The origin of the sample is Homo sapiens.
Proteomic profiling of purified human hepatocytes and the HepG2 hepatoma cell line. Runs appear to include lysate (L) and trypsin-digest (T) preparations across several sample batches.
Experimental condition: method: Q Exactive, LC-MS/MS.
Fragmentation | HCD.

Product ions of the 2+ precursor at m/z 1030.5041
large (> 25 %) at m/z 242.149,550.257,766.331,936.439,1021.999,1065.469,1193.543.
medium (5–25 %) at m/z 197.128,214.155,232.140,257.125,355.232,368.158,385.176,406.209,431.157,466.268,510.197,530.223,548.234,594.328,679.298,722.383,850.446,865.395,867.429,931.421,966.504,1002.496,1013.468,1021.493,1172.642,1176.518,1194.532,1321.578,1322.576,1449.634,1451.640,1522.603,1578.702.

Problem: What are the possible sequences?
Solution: QLLQQQQQEAVSEGSSSGR
Estimated probability: 0.99

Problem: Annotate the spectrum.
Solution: y8 at 766.331; precursor-NH3(2+) at 1021.999; y10 at 936.439; b2 at 242.149; y12 at 1193.543; y6 at 550.257; y11 at 1065.469; precursor-H2O(2+) at 1021.493; y9 at 865.395; y14 at 1449.634; y13 iso1 at 1322.576; y13 at 1321.578; b3 at 355.232; y7 at 679.298; b4-NH3 at 466.268; y4 at 406.209; internal QQ at 257.125; b5-NH3 at 594.328; a2 at 214.155; y2 at 232.140; b7-NH3 at 850.446; y12-NH3 at 1176.518; b6-NH3 at 722.383

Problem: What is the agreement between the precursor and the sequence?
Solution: The calculated m/z is 1030.5038, so the error is +0.3 ppm.

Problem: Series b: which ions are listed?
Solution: b2 and b3.

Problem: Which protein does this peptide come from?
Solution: Androgen receptor (AR, P10275), residues 192 to 210.